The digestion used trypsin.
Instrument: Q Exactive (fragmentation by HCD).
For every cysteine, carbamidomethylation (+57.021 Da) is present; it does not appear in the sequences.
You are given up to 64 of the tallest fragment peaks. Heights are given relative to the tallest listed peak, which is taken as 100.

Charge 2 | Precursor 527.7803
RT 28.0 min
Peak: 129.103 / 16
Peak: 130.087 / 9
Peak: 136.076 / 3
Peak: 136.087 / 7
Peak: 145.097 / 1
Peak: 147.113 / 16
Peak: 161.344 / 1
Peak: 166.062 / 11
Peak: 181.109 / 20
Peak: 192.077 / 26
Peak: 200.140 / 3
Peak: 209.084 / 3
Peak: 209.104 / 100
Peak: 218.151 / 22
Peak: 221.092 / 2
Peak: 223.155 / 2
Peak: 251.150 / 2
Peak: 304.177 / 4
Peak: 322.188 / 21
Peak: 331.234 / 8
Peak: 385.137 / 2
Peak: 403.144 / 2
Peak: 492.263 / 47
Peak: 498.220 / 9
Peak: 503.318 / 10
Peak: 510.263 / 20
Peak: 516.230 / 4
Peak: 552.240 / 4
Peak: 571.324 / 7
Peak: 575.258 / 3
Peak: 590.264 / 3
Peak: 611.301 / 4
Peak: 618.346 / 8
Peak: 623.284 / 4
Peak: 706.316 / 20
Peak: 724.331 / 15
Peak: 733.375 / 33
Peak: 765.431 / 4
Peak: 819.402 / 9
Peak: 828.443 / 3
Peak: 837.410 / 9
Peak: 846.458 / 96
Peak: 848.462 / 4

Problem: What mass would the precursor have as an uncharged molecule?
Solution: 1053.546 Da, calculated as (m/z − 1.00728) × 2.

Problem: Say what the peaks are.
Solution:
- y1 +K, 147.113
- y2 +A, 218.151
- y3 +I, 331.234
- y5 +AT, 503.318
- y6 +D, 618.346
- y7 +D, 733.375
- y8 +L, 846.458
- y9++ +H, 492.263
- b2 +AH, 209.104
- b3 +L, 322.188
- b5 +DD, 552.240
- b6 +A, 623.284
- b7 +T, 724.331
- b8 +I, 837.410
- y1-H2O, 129.103
- y1-NH3, 130.087
- y2-H2O, 200.140
- y8-H2O, 828.443
- b3-H2O, 304.177
- b7-H2O, 706.316
- b8-H2O, 819.402
- a2, 181.109
- internal-HL-CO, 223.155
- internal-HL, 251.150
- internal-DDAT, 403.144

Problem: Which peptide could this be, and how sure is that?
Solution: AHLDDATIAK
Confidence: 0.99

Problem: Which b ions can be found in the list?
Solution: b2, b3, b5, b6, b7 and b8.

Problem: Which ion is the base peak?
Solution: Identity of m/z 209.104: b2 - the first 2 residues (AH), charge 1+.